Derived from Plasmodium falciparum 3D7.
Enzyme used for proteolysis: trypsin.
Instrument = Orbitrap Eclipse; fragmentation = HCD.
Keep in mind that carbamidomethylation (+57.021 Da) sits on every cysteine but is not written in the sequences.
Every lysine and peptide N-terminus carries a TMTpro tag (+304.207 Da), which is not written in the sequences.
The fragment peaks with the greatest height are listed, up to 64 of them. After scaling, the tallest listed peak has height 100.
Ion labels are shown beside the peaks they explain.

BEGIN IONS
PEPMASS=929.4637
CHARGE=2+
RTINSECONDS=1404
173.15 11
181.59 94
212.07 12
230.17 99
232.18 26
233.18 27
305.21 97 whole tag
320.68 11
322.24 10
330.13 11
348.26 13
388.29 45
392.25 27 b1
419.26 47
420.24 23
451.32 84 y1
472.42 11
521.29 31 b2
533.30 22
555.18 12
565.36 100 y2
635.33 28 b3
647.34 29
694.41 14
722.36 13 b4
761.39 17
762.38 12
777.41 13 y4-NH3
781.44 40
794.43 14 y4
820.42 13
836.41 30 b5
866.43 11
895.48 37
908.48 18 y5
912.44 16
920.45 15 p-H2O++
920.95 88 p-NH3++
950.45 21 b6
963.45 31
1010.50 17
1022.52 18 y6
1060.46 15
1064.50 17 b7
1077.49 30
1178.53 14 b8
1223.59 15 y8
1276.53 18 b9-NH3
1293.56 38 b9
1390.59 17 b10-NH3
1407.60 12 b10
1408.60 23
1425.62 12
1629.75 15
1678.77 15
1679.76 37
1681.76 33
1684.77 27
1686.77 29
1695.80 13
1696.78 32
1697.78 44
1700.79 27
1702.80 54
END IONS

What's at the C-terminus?
Lysine, symbol K.

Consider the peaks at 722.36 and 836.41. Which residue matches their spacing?
With a residue mass of 114.04, asparagine (N) matches the gap of 114.05.

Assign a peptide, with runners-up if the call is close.
SENSNNNNDNK
Match confidence: 99%

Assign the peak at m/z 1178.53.
m/z 1178.53 is b8: the first 8 residues (SENSNNNN), charge 1+.